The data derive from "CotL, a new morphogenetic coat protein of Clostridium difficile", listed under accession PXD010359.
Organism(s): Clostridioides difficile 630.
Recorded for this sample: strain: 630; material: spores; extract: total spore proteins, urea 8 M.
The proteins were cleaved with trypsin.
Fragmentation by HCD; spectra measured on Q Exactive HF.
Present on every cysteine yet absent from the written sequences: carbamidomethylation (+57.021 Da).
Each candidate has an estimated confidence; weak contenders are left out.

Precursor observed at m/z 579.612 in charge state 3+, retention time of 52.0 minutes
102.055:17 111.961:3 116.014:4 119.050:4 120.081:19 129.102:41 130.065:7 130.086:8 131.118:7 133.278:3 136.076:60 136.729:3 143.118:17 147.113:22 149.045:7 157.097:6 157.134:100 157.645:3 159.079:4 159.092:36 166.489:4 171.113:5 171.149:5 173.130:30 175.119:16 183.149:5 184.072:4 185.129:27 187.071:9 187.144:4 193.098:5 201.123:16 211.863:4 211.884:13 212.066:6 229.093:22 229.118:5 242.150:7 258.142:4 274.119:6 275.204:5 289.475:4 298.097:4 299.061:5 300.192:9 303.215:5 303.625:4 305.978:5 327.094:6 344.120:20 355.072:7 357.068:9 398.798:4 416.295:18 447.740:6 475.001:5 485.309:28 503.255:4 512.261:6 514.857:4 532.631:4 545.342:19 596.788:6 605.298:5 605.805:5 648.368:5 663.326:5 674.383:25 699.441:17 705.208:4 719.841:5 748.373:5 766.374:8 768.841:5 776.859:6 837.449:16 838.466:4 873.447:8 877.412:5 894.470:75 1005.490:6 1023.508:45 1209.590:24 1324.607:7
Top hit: ALNNDWEGYEELRK
Probability correct: 99%
Calculated monoisotopic mass: 1735.8166 Da | Explained intensity: 63% | Bond coverage: 12 of 13 | Protein: Formate acetyltransferase (Pyruvate formate-lyase) (pflD, Q18AX8) | Residues whose order the peaks leave open: A1-L2
Peak identities: Imm-E = 102.055, y1-H2O = 129.102, y1-NH3 = 130.086, Imm-Y = 136.076, y1 = 147.113, a2 = 157.134, internal-EG-CO = 159.079, Imm-W = 159.092, b2 = 185.129, internal-EG = 187.071, internal-NN = 229.093, y2 = 303.215, internal-NND = 344.120, y3 = 416.295, y7²⁺ = 447.740, y8-H2O²⁺ = 503.255, y8²⁺ = 512.261, y4 = 545.342, y9-NH3²⁺ = 596.788, y9²⁺ = 605.298, y9²⁺ iso1 = 605.805, y5 = 674.383, y11²⁺ = 719.841, y12²⁺ = 776.859, y6 = 837.449, y7 = 894.470, y8-H2O = 1005.490, y8 = 1023.508, y9 = 1209.590, y10 = 1324.607